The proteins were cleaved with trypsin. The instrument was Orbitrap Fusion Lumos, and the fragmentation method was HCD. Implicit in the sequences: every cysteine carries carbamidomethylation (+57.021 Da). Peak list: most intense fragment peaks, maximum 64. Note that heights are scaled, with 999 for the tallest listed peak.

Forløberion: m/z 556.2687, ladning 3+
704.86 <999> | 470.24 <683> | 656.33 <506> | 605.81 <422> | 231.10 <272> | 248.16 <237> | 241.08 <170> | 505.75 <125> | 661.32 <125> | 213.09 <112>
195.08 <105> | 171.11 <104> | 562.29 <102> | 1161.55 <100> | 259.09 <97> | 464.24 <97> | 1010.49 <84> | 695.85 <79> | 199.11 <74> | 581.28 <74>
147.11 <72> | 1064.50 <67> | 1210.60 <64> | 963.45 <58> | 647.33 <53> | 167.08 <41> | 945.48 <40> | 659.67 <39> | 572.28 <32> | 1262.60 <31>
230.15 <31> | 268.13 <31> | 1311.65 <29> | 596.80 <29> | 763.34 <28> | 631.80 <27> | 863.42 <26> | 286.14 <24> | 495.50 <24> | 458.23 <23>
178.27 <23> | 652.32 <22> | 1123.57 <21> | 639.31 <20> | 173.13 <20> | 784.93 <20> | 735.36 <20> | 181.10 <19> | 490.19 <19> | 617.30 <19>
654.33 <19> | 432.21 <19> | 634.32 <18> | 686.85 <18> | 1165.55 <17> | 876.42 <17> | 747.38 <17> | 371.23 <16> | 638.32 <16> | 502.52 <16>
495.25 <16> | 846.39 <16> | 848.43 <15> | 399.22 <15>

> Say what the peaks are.
147.11  y1
171.11  internal-PT-CO
181.10  internal-PT-H2O
199.11  internal-PT
230.15  y2-H2O
231.10  a2
241.08  b2-H2O
248.16  y2
259.09  b2
268.13  internal-PTS-H2O
286.14  internal-PTS
399.22  internal-PTSL
432.21  y7^2
464.24  y4
470.24  y12^3
505.75  y8^2
562.29  y9^2
596.80  y10-H2O^2
605.81  y10^2
647.33  y11-H2O^2
656.33  y11^2
695.85  y12-H2O^2
704.86  y12^2
735.36  y6
846.39  y7-NH3
863.42  y7
1010.49  y8
1123.57  y9
1210.60  y10
1311.65  y11

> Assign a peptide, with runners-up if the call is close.
  EEPTSLFQRDSETK (prob. 0.99)